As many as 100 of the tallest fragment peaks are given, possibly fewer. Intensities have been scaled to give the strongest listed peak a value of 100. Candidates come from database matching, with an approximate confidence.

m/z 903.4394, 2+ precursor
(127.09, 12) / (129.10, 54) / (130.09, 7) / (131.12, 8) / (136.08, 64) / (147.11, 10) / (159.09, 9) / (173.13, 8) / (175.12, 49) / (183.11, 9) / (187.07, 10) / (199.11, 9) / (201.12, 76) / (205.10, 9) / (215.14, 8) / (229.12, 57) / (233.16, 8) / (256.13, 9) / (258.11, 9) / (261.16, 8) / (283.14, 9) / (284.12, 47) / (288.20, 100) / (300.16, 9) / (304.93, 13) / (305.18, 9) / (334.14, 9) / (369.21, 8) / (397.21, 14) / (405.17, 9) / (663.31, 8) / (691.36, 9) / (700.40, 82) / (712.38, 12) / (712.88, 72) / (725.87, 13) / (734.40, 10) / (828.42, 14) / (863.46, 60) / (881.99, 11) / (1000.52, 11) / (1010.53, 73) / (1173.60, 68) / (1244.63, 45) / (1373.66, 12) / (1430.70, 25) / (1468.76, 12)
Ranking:
- DLFGEAYFYPSLDLR, confident
Modified residues: none
Molecular formula: C86H120N18O25
Precursor error: -1.6 ppm
Intensity explained: 65%
Protein's organism: Dreissena polymorpha
Neutral mass: 1804.864 Da
Order taken from the database: D1-L2, P10-D13
What each peak is:
y1: 175.12
y2: 288.20
y6: 700.40
y7: 863.46
y8: 1010.53
y9: 1173.60
y10: 1244.63
y11: 1373.66
y12: 1430.70
b2: 229.12
a2: 201.12
internal GE: 187.07
internal FG: 205.10
internal LF-CO: 233.16
internal GEA: 258.11
internal LF: 261.16
internal FGE: 334.14
internal FGEA: 405.17
imm(Y): 136.08

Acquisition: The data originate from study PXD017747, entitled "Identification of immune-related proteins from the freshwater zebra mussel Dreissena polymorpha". The sample under study is from Dreissena polymorpha. Digested with trypsin. Acquisition instrument: Q Exactive HF.